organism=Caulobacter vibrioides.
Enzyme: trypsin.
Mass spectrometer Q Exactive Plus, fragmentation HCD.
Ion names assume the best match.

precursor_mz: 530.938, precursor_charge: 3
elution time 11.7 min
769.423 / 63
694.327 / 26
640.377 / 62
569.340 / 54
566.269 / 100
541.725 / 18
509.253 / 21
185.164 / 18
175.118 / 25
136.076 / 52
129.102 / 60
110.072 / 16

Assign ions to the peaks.
| m/z | ion |
|---|---|
| 136.076 | Imm-Y |
| 175.118 | y_1 |
| 185.164 | a_2 |
| 566.269 | y_5 |
| 569.340 | b_5 |
| 640.377 | b_6 |
| 694.327 | y_6 |
| 769.423 | b_7 |

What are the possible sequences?
IVRAEAEQQGYNGR (prob. 0.99)

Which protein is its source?
site-specific DNA-methyltransferase (adenine-specific) (CCNA_00656, A0A0H3C6A9), residues 297 to 310.

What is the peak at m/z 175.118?
m/z 175.118 is assigned as y_1, that is, the last residue (R), charge 1+.